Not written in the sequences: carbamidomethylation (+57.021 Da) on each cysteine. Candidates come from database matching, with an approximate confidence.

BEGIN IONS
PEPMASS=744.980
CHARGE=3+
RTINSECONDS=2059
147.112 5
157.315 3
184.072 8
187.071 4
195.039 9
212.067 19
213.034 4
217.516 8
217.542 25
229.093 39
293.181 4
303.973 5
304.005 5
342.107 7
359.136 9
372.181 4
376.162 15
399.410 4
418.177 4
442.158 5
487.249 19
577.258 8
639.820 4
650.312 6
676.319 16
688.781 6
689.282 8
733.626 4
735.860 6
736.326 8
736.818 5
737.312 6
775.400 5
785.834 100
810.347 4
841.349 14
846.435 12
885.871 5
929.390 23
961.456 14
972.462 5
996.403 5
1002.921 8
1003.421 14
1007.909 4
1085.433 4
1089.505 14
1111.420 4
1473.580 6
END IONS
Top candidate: NNFSAEPPHQN[+0.9840]GECYPNEK
How sure: secure, 98%
Modified residues: deamidation on N11
Formula: C94H133N27O35S
Share of listed intensity explained: 62%
Bond coverage: 12 of 18
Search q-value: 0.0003
Taxon: Bos taurus
Neutral mass: 2231.918 Da
Stretches of unproven order: A5-E6, H9-Q10, G12-E13, P16-E18
Annotated peaks: 147.112: y1+; 187.071: int GE; 212.067: b2-NH3+; 229.093: b2+; 359.136: b3-NH3+; 372.181: y3-H2O+; 376.162: b3+; 487.249: y4+; 650.312: y5+; 688.781: y11++; 689.282: y11++ M+1; 737.312: y12++; 785.834: y13++; 810.347: y6+; 841.349: y14-H2O++; 885.871: y15++; 929.390: y16++; 996.403: y8+; 1002.921: y17++; 1003.421: y17++ M+1; 1111.420: y9+; 1473.580: y12+

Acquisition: Species sampled: Bos taurus. Experimental condition: material: hypothalamic arcuate nucleus. Enzyme used for proteolysis: trypsin. MS/MS on Q Exactive HF, fragmentation by HCD.